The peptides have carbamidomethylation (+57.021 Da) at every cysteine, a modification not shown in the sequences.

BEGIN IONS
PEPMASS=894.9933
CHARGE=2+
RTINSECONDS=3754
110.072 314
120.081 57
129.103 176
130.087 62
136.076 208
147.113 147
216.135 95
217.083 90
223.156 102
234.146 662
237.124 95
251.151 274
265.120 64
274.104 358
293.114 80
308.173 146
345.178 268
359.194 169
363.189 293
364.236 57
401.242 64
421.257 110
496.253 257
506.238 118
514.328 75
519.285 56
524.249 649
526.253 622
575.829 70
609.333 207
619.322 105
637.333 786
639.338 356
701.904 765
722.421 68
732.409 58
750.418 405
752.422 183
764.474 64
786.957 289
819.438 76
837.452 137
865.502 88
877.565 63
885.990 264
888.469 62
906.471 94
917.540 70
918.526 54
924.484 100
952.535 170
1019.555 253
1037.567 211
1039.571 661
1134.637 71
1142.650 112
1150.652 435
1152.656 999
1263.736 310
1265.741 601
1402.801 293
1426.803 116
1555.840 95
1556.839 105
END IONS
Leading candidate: TDGIHLLSSLLLYESK (high)
PTMs: none | Elemental formula: C81H133N19O26 | Calculated monoisotopic mass: 1787.9669 Da | Precursor error: +2.9 ppm | Protein match: Cyclin-dependent kinase 18 (CDK18, Q07002) | Protein positions: 396-411 | Species: Homo sapiens | Precursor neutral mass: 1787.972 Da
Annotation: 110.072 -> immonium H, 129.103 -> y1-H2O, 130.087 -> y1-NH3, 136.076 -> immonium Y, 147.113 -> y1, 216.135 -> y2-H2O, 217.083 -> b2, 223.156 -> internal IH-CO, 234.146 -> y2, 251.151 -> internal IH, 265.120 -> internal YE-CO, 274.104 -> b3, 293.114 -> internal YE, 308.173 -> internal GIH, 345.178 -> y3-H2O, 363.189 -> y3, 364.236 -> internal IHL, 401.242 -> internal LLSS, 421.257 -> internal GIHL, 496.253 -> a5, 506.238 -> b5-H2O, 519.285 -> b10++, 524.249 -> b5, 526.253 -> y4, 575.829 -> b11++, 619.322 -> b6-H2O, 637.333 -> b6, 639.338 -> y5, 701.904 -> y12++, 722.421 -> a7, 732.409 -> b7-H2O, 750.418 -> b7, 752.422 -> y6, 786.957 -> y14++, 819.438 -> b8-H2O, 837.452 -> b8, 865.502 -> y7, 885.990 -> p-H2O++, 906.471 -> b9-H2O, 924.484 -> b9, 952.535 -> y8, 1019.555 -> b10-H2O, 1037.567 -> b10, 1039.571 -> y9, 1134.637 -> y10-H2O, 1150.652 -> b11, 1152.656 -> y10, 1263.736 -> b12, 1265.741 -> y11, 1402.801 -> y12, 1426.803 -> b13, 1555.840 -> b14, 1556.839 -> b14 13C

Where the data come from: The sample is from Homo sapiens. Fragmentation used: HCD.